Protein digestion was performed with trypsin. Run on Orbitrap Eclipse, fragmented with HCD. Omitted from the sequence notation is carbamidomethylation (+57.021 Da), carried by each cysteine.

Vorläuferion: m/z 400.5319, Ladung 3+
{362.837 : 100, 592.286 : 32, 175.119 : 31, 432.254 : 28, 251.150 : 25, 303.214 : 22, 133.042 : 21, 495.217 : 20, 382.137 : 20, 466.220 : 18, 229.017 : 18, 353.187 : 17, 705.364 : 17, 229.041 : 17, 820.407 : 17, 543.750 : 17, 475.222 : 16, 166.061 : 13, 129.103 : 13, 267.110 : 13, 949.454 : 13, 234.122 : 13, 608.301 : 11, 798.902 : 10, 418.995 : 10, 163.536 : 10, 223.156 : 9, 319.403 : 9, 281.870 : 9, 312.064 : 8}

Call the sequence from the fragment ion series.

Precursor record: m/z 400.5319 | charge 3+ | neutral mass 1198.574 Da.

Here is the y series, read from the C-terminus and starting from water plus a proton (19.018):
y1 175.119: +156.101 = R
y2 303.214: +128.095 = K
y3 432.254: +129.040 = E
y4 592.286: +160.032 = C(+57.02)
y5 705.364: +113.078 = L/I
y6 820.407: +115.043 = D
y7 949.454: +129.047 = E
Last y ion to whole peptide (MH+): 250.13 = a gap consistent with H + L/I

b ions in order from the N-terminus, measured from a proton (1.007):
b2 251.150: +250.143 = a gap consistent with H + L/I
b4 495.217: +244.067 = a gap consistent with D + E
b5 608.301: +113.084 = L/I

Together the steps give {250.143}EDLCEKR, with each open stretch written as its mass. Read L as L or I.

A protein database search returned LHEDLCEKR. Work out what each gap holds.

LH accounts for the 250.143 gap (calc. 250.143).
Total: 1198.576 Da calculated, 1198.574 Da from the precursor.

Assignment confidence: confident
Fragment matches: immonium C(cam) at 133.042, y1 at 175.119, a2 at 223.156, b2 at 251.150, int HE at 267.110, y2 at 303.214, y5 2+ at 353.187, y8 3+ at 362.837, int HED at 382.137, y3 at 432.254, y7-H2O 2+ at 466.220, y7 2+ at 475.222, b4 at 495.217, y8 2+ at 543.750, y4 at 592.286, b5 at 608.301, y5 at 705.364, y6 at 820.407, y7 at 949.454